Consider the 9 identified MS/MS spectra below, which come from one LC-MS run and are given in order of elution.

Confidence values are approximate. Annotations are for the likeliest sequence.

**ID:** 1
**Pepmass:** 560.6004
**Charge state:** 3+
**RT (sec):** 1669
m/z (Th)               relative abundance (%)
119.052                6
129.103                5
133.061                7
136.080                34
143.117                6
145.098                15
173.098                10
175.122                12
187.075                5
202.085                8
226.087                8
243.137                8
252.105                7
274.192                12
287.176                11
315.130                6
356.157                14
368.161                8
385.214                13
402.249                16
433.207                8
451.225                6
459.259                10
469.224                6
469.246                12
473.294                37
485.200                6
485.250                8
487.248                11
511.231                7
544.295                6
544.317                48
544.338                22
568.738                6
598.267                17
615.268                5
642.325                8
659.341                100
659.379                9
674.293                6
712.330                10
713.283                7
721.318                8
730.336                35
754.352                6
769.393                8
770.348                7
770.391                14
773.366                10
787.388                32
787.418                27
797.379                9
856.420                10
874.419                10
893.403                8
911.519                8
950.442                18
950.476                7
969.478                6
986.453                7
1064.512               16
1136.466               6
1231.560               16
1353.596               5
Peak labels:
ion	m/z
y1 +R	175.122
y2 +V	274.192
y3 +Q	402.249
y5 +AA	544.317
y6 +D	659.341
y7 +Q	787.418
y8 +Y	950.476
y9 +N	1064.512
y14^2+	754.352
b6	487.248
b8 +EN	730.336
b9 +Y	893.403
b11 +QD	1136.466
y3-17	385.214
y6-17	642.325
y7-18	769.393
y7-17	770.391
b5-18	356.157
b6-18	469.246
b8-18	712.330
a2	145.098
a6	459.259
QDA internal	315.130
Top candidate: TASGGIENYQDAAQVR (prob. 0.99)
Formula: C69H110N22O27
Bonds covered: 10 of 15
Residues the ladder does not order: T1-A2, S3-I6

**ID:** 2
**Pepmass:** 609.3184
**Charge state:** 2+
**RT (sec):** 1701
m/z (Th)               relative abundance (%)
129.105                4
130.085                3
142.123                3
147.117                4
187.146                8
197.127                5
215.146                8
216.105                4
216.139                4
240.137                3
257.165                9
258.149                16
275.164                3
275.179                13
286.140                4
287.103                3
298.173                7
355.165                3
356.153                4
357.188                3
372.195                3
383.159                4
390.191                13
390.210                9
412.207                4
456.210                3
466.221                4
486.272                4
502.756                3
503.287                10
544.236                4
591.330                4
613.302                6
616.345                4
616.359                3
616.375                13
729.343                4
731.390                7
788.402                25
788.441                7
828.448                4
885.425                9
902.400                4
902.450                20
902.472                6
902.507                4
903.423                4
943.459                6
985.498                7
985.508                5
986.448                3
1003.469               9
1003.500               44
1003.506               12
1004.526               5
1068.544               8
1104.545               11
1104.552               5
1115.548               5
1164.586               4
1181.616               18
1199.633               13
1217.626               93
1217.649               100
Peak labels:
ion	m/z
y3 +DQK	390.191
y4 +L	503.287
y5 +L	616.359
y6 +D	731.390
y7 +G	788.402
y8 +N	902.450
y9 +T	1003.506
y10 +T	1104.552
b8	828.448
b9 +D	943.459
y1-17	130.085
y2-17	258.149
y3-18	372.195
y6-18^2+	357.188
y8-17	885.425
y9-18	985.498
b2-18	197.127
b3-18	298.173
a2	187.146
parent	1217.626
GDL internal	286.140
Top candidate: LTTNGDLLDQK (prob. 0.99)
Formula: C51H88N14O20
Bonds covered: 9 of 10
Residues the ladder does not order: Q10-K11

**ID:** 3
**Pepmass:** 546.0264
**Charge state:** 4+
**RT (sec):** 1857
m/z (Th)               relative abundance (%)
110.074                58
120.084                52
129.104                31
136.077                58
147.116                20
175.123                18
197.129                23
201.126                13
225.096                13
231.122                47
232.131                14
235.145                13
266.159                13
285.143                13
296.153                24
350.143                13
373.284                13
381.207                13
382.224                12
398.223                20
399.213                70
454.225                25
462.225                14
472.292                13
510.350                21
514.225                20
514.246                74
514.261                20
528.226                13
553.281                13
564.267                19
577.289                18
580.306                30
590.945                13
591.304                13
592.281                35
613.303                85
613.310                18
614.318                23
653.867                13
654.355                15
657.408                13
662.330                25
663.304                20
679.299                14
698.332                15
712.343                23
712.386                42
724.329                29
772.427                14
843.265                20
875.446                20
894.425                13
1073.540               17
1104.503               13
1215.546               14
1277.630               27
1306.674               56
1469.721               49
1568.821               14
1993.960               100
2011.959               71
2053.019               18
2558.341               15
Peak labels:
ion	m/z
y1 +R	175.123
y3 +SH	399.213
y4 +D	514.246
y5 +V	613.303
y6 +V	712.386
y7 +Y	875.446
y17	2053.019
b2 +KH	266.159
b10^2+	580.306
b11 +F	1306.674
b12 +Y	1469.721
b13 +V	1568.821
y3-18	381.207
HQDF internal	528.226
imm. H	110.074
imm. F	120.084
imm. Y	136.077
Top candidate: KHPVHQDFLGFYVVDSHR (prob. 0.90)
Formula: C101H145N29O26
Bonds covered: 9 of 17
Residues the ladder does not order: P3-G10, S16-H17

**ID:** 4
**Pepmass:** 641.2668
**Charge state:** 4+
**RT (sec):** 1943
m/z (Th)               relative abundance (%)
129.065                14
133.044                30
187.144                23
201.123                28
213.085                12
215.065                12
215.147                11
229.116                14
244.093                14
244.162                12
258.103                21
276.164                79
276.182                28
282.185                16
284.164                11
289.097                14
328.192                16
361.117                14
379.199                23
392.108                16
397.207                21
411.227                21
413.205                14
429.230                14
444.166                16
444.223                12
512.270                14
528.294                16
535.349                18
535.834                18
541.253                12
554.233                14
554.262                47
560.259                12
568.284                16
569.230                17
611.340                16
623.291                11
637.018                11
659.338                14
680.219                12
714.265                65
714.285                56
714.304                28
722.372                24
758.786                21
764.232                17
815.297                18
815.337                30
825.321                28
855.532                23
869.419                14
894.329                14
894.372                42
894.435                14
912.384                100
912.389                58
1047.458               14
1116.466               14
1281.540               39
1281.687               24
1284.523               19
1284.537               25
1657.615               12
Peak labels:
ion	m/z
y2 +TR	276.164
y4 +YD	554.262
y5 +C(+57.02)	714.285
y6 +T	815.337
y7 +P	912.389
y11	1284.523
b2 +EV	229.116
b3 +V	328.192
b5 +SL	528.294
b9	1047.458
y7-18	894.372
y10-18^2+	569.230
y14-18	1657.615
y15-17^2+	894.329
b4-18	397.207
b6-18	611.340
b8-18	869.419
a2	201.123
parent-17^4+	637.018
GAD internal	244.093
C(+57.02)AE internal	361.117
C(+57.02)C(+57.02)A internal	392.108
imm. C(cam)	133.044
Top candidate: EVVSLTEEC(+57.02)C(+57.02)AEGADPTC(+57.02)YDTR (prob. 0.90)
Formula: C102H160N28O43S3
Bonds covered: 10 of 21
Residues the ladder does not order: E1-V2, S4-L5, T6-C9, C10-A11, E12-D15, Y19-D20, T21-R22

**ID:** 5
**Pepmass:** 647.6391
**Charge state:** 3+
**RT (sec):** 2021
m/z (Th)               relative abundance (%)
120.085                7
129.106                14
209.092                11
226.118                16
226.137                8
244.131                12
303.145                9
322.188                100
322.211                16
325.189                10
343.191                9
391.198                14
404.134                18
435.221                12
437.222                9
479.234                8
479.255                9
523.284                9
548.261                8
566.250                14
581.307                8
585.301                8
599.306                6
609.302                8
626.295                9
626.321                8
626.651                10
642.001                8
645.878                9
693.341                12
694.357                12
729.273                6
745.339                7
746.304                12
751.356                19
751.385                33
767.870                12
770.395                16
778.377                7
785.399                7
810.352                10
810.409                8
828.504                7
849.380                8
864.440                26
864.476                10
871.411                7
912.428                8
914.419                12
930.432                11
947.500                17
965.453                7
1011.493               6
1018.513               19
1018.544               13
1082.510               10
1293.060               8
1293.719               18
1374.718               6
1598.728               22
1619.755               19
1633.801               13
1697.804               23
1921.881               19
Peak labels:
ion	m/z
y2 +FR	322.188
y3 +D	437.222
y4 +E	566.250
y5 +K	694.357
y6 +G	751.385
y8 +M(+15.99)L	1011.493
y9 +A	1082.510
y13	1598.728
y14 +V	1697.804
y15^3+ +K	609.302
b2 +DK	244.131
b3 +V	343.191
b6 +C(+57.02)NE	746.304
b8 +LA	930.432
b14	1619.755
y8-64	947.500
y14-64	1633.801
b2-18	226.118
b3-18	325.189
b6-17	729.273
b8-18	912.428
Top candidate: DKVC(+57.02)NELAM(+15.99)LGKEDFR (prob. 0.99)
Formula: C81H133N23O28S2
Bonds covered: 11 of 15
Residues the ladder does not order: C4-E6, M9-L10, F15-R16

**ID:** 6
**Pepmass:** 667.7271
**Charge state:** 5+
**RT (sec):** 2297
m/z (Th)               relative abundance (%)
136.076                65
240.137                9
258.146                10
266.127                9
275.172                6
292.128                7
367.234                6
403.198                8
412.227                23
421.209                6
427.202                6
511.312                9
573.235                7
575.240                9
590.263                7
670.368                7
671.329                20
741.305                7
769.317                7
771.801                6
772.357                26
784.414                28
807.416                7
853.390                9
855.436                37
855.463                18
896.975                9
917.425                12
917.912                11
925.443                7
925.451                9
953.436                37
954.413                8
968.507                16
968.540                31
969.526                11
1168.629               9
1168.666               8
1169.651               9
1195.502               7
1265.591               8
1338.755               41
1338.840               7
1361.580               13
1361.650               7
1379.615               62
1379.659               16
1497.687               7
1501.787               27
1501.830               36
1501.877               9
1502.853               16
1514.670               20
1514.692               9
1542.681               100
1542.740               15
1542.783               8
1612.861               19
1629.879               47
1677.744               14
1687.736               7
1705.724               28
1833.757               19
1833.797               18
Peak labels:
ion	m/z
y2 +QK	275.172
y3 +H	412.227
y5 +C(+57.02)V	671.329
y6 +L	784.414
y7 +A	855.463
y8 +L	968.540
y10 +SI	1168.666
y12 +GL	1338.755
y13 +Y	1501.830
y14 +Q	1629.879
y15^2+ +Y	896.975
b9	953.436
b12 +PNT	1265.591
b13 +N	1379.615
b14 +Y	1542.681
b15 +Y	1705.724
b15^2+	853.390
b16 +Q	1833.797
y2-17	258.146
y14-17	1612.861
b15-18	1687.736
a9	925.443
a14	1514.692
a15	1677.744
HQ internal	266.127
YQ internal	292.128
YGLS internal	421.209
imm. Y	136.076
Top candidate: AIGHNHEGHPNTNYYQYGLSILALC(+57.02)VHQK (prob. 0.99)
Formula: C148H220N44O43S
Bonds covered: 14 of 28
Residues the ladder does not order: A1-H9, P10-T12, G18-L19, S20-I21, C25-V26, Q28-K29

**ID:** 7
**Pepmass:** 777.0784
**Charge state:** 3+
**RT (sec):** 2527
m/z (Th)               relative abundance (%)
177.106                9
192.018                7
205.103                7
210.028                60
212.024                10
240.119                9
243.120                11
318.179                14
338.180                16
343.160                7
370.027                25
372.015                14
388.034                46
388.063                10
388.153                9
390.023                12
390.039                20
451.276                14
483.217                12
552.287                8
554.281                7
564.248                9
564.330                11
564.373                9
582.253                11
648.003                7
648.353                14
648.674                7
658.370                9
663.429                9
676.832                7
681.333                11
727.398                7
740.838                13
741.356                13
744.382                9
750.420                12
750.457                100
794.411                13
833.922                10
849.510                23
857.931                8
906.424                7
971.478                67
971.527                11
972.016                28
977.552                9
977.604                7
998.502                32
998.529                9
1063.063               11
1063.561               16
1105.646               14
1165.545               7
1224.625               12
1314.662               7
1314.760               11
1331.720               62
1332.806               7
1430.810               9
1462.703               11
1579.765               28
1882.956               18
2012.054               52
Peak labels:
ion	m/z
y3 +YLR	451.276
y5 +VI	663.429
y6 +S	750.457
y7 +V	849.510
y9 +QQ	1105.646
y11 +PE	1331.720
y12 +V	1430.810
y17	2012.054
y18^2+ +I	1063.063
b3 +GFI	318.179
b9	998.502
b12^2+ +PEQ	676.832
b14 +QV	1579.765
b15^2+ +S	833.922
b13-18	1462.703
a2	177.106
y18^2+ iso1	1063.561
Top candidate: GFIEDVTHVPEQQVSVIYLR (prob. 0.90)
Formula: C106H165N27O32
Bonds covered: 10 of 19
Residues the ladder does not order: G1-F2, E4-H8, P10-E11, V16-I17, Y18-R20

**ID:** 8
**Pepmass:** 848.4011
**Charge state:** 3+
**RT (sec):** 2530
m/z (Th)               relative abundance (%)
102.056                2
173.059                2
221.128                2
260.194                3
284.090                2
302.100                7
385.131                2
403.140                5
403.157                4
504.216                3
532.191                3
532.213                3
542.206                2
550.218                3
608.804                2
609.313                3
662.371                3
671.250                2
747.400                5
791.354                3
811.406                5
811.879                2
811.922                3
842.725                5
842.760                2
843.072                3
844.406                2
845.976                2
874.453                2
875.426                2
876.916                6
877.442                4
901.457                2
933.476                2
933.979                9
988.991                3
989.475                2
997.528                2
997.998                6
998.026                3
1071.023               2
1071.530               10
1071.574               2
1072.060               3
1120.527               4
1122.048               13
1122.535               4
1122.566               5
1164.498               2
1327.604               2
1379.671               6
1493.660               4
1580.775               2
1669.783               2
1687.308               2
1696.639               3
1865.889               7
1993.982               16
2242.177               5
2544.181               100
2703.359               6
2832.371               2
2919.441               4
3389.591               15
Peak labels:
ion	m/z
y2 +IK	260.194
y6	662.371
y8 +PD	874.453
y11^2+ +GRE	608.804
y12 +Y	1379.671
y14^2+ +EL	811.406
y15^2+ +M	876.916
y16^2+ +L	933.476
y17 +Q	1993.982
y18^2+ +F	1071.023
b3 +DGE	302.100
b4 +T	403.140
b5 +F	550.218
b7 +QL	791.354
b11	1327.604
b14 +GRE	1669.783
y17-17^2+	988.991
b3-18	284.090
b4-18	385.131
b5-18	532.213
parent-17^3+	842.725
imm. E	102.056
Top candidate: DGETFQLMELYGREPDLSSDIK (prob. 0.99)
Formula: C110H171N27O40S
Bonds covered: 11 of 21
Residues the ladder does not order: D1-E3, E9-L10, G12-E14, P15-D16, L17-D20, I21-K22

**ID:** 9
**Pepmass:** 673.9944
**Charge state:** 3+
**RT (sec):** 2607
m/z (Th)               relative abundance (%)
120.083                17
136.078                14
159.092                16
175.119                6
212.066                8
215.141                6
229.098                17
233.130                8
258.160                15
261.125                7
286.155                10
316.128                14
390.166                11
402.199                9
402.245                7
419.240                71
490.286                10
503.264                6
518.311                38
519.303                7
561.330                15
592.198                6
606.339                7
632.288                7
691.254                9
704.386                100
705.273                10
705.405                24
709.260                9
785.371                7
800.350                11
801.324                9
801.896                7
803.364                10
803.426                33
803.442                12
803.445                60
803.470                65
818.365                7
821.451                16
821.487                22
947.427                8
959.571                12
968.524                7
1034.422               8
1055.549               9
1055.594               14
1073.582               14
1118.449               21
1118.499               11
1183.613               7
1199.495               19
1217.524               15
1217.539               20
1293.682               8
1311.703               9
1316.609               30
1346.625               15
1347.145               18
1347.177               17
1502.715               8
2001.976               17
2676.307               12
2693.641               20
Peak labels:
ion	m/z
y1 +R	175.119
y3 +PF	419.240
y4 +V	518.311
y5 +W	704.386
y6 +V	803.445
y9 +NGV	1073.582
b3 +NNS	316.128
b6 +PYE	705.273
b7 +I	818.365
b8 +E	947.427
b11 +NGV	1217.539
b12 +V	1316.609
b13 +W	1502.715
b2-17	212.066
b7-18	800.350
PY-28 internal	233.130
VW-28 internal	258.160
PY internal	261.125
VW internal	286.155
PYE internal	390.166
PYEIE internal	632.288
imm. F	120.083
imm. Y	136.078
imm. W	159.092
Top candidate: NNSPYEIENGVVWVPFR (prob. 0.99)
Formula: C93H134N24O27
Bonds covered: 9 of 16
Residues the ladder does not order: N1-S3, P4-E6, N9-V11, P15-F16

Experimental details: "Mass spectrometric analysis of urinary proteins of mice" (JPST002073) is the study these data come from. Source organism: Mus musculus. Mouse urinary proteins analysed by semiquantitative LC-MS/MS on a TripleTOF 5600. Sample details: material: urine. Proteolysis: trypsin. Note that the instrument was TripleTOF 5600.